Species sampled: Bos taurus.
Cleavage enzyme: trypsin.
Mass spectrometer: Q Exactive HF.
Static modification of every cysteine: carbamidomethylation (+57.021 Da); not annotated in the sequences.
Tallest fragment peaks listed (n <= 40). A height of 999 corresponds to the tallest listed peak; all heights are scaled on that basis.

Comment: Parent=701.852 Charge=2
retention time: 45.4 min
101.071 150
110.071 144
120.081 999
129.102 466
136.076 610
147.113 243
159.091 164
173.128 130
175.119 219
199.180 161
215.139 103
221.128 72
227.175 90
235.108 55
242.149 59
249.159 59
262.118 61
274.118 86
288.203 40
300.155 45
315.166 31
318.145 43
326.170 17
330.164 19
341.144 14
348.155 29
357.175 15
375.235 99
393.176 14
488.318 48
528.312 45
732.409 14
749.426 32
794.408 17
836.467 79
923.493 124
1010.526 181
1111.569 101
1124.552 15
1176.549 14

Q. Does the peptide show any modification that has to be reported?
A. No, none.

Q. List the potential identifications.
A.
1. GSFTSSSNFISIR (prob. 99%)

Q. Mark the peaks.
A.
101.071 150 none
110.071 144 none
120.081 999 immonium F
129.102 466 none
136.076 610 none
147.113 243 none
159.091 164 none
173.128 130 none
175.119 219 y1
199.180 161 none
215.139 103 none
221.128 72 none
227.175 90 none
235.108 55 internal-SF
242.149 59 none
249.159 59 none
262.118 61 internal-NF
274.118 86 b3-H2O
288.203 40 y2
300.155 45 none
315.166 31 none
318.145 43 none
326.170 17 none
330.164 19 none
341.144 14 none
348.155 29 none
357.175 15 none
375.235 99 y3
393.176 14 b4
488.318 48 y4
528.312 45 none
732.409 14 y6-NH3
749.426 32 y6
794.408 17 none
836.467 79 y7
923.493 124 y8
1010.526 181 y9
1111.569 101 y10
1124.552 15 none
1176.549 14 none

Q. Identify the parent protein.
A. Scavenger receptor cysteine-rich domain-containing protein DMBT1 (DMBT1, A0AAA9RXP2), residues 1090 to 1102.

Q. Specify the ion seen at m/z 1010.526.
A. Ion y9 is the peak at m/z 1010.526: the last 9 residues (SSSNFISIR), charge 1+.

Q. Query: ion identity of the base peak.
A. The peak at m/z 120.081 is the ion immonium F, which here means the immonium ion of phenylalanine.